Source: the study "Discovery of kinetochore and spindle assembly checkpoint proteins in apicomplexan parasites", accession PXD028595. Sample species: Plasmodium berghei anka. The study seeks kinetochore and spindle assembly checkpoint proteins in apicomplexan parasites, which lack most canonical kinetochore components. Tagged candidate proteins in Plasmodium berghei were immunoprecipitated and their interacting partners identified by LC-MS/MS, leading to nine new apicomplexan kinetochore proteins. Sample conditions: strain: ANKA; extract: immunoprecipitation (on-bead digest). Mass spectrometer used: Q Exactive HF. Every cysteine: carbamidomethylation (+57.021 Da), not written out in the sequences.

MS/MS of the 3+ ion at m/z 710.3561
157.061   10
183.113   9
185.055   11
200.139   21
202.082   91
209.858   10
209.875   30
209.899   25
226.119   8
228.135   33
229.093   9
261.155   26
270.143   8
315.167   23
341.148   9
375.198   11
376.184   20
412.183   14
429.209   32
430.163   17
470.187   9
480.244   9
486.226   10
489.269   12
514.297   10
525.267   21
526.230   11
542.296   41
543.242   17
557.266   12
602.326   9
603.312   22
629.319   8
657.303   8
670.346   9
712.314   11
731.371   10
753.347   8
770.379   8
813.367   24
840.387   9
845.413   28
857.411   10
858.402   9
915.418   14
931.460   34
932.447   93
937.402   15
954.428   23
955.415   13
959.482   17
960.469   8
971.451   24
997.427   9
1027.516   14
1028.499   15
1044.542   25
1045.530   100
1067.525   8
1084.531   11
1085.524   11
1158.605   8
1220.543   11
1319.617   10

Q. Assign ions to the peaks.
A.
261.155  y2
376.184  y3
489.269  y4
603.312  y5
731.371  y6
845.413  y7
932.447  y8
1045.530  y9
1158.605  y10
202.082  b2
315.167  b3
429.209  b4
542.296  b5
629.319  b6
857.411  b8
971.451  b9
1084.531  b10
915.418  y8-NH3
1027.516  y9-H2O
1028.499  y9-NH3
185.055  b2-NH3
412.183  b4-NH3
525.267  b5-NH3
840.387  b8-NH3
954.428  b9-NH3
1067.525  b10-NH3
514.297  a5
200.139  internal NI-CO
228.135  internal NI
229.093  internal NN
430.163  internal SNNN
858.402  b8 isotope
955.415  b9-NH3 isotope
1085.524  b10 isotope

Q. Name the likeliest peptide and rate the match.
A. SNINISNNNILSNQNLN(deam)NK (85%) / SNINISNNNILSNQNLNN(deam)K (5%)
These differ only in where the modification sits.

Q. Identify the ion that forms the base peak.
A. The annotation at m/z 1045.530 is y9, which stands for the last 9 residues (LSNQNLNNK), charge 1+.